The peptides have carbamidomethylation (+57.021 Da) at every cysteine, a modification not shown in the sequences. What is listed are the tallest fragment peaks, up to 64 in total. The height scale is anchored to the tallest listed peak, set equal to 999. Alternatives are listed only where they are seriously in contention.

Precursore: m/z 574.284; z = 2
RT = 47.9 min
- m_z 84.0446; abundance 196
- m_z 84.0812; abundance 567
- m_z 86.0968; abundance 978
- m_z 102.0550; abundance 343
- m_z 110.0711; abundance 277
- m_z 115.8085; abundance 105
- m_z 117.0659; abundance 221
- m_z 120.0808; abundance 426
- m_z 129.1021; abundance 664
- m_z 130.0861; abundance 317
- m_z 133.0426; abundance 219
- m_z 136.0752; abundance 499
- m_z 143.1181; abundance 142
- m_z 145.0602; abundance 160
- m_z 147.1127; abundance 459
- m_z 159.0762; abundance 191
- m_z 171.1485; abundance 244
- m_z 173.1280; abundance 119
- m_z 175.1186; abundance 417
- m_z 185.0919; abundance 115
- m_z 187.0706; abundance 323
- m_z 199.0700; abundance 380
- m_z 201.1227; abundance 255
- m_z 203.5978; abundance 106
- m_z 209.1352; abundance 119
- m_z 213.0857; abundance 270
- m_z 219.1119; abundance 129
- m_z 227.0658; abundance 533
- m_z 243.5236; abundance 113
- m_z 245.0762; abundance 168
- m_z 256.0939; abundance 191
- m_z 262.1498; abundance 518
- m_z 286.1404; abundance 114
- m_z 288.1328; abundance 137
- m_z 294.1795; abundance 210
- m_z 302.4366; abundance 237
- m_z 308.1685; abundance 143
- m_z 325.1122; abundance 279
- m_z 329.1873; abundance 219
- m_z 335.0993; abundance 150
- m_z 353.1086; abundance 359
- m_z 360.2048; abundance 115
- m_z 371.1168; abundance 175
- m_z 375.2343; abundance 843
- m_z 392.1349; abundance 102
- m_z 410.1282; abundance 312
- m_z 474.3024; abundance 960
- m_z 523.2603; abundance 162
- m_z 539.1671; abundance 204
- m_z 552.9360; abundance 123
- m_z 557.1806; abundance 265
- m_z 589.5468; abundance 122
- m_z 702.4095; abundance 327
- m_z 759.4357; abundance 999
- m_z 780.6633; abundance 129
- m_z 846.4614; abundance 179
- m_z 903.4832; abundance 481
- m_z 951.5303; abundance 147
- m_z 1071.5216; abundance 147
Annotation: y1 +R 175.12; y2 +S 262.15; y3 +L 375.23; y4 +V 474.30; y6 +EV 702.41; y7 +G 759.44; y8 +S 846.46; y9 +G 903.48; b2 +ED 245.08; b2-H2O 227.07; b4-H2O 371.12; b6-H2O 557.18; a1 102.06; int GS-CO 117.07; int GS 145.06; int GE-CO 159.08; int LS-CO 173.13; int GE 187.07; int LS 201.12; int GEV 286.14; imm. E-H2O 84.04; imm. L/I 86.10
Best candidate: EDGSGEVVLSR
Probability: 99%
Calculated mass: 1146.5517 Da; Intensity explained: 50%; Bond coverage: 8 of 10; Measured neutral mass: 1146.553 Da; Residues the ladder does not order: E1-D2, E6-V7

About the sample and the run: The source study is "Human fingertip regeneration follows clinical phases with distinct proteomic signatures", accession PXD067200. Organism(s): Homo sapiens. Sample conditions: material: wound fluid; clinical group: fingertip amputation wound; treatment: silicone finger cap. The digesting enzyme was trypsin. Data acquired on Q Exactive HF.